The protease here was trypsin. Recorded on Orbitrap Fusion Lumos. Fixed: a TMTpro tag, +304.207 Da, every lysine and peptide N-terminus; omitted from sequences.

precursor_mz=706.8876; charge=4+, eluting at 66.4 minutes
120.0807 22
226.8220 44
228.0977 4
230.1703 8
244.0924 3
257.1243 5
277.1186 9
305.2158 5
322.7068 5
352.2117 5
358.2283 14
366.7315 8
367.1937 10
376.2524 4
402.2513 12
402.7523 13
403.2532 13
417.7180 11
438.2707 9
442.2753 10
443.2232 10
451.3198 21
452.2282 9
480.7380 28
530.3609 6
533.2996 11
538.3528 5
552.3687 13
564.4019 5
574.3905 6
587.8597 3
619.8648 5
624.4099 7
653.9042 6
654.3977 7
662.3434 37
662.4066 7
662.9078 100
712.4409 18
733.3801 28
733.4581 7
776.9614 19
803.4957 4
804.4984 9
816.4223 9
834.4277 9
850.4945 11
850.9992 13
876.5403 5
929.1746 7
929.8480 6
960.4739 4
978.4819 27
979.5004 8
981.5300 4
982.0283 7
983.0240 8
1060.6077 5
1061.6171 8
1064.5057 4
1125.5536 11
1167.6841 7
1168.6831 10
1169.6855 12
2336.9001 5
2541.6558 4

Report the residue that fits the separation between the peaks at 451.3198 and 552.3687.
Measured gap 101.0489 versus residue mass 101.0477: a match to threonine (T).

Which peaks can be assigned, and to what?
  120.08 immonium F
  244.09 internal NE
  277.12 internal FE
  305.22 whole tag
  442.28 y6+++
  451.32 y1+
  530.36 internal PK
  533.30 b3+
  552.37 y2+
  653.90 y6-H2O++
  654.40 y6-NH3++
  662.34 b4+
  662.91 y6++
  712.44 y7++
  733.38 b5+
  776.96 y8++
  816.42 b6-H2O+
  834.43 b6+
  850.49 y9++
  851.00 y9++ 13C
  960.47 b8-H2O+
  978.48 b8+
  1125.55 b9+

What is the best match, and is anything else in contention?
1) NGGEATSGFFEVPKNETK: 0.99

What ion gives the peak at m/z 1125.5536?
The identity of the m/z 1125.5536 peak is b9+: the first 9 residues (NGGEATSGF), charge 1+.

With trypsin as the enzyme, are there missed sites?
1 left uncut: after K14.

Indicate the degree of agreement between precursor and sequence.
-0.4 ppm, based on a calculated m/z of 706.8879.

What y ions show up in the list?
y1, y2, y6, y7, y8 and y9.